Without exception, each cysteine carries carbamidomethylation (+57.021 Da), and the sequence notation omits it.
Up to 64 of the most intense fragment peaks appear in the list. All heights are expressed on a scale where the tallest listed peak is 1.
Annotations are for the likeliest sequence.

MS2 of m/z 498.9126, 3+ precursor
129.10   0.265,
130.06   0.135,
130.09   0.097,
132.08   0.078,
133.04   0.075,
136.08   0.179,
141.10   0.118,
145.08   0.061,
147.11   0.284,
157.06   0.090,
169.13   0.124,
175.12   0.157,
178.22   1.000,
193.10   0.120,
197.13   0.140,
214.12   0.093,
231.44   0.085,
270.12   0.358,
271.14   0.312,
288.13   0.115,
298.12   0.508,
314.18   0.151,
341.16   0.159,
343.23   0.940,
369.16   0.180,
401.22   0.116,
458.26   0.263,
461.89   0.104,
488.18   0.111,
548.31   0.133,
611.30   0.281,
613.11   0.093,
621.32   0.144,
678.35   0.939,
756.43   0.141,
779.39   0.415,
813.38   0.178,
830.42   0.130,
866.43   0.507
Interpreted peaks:
y3: 343.23
y6: 678.35
b2-H2O: 298.12
y8: 866.43
y7: 779.39
y1: 147.11
b4-H2O: 611.30
y1-H2O: 129.10
y4: 458.26
b3-H2O: 369.16
Imm-Y: 136.08
AK(gg) internal: 314.18
y5: 621.32
PV internal: 197.13
PV-CO internal: 169.13
AK(gg)S internal: 401.22
a2: 288.13
y1-NH3: 130.09
First choice: EWAK(gg)STGYDPVK [0.99]
Intensity explained: 60%
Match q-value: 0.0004
Protein's organism: Homo sapiens
Residues whose order the peaks leave open: E1-K4, P10-V11

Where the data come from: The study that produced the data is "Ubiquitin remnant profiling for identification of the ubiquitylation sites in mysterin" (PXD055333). Taxon: Homo sapiens. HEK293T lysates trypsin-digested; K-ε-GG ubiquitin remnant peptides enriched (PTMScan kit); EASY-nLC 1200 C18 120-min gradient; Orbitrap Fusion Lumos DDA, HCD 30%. Sample conditions: strain: HEK293T; material: cells; extract: K-ε-GG ubiquitin remnant peptide enrichment. The proteins had been digested by trypsin. The instrument in this experiment was Orbitrap Fusion Lumos; ions were fragmented by HCD.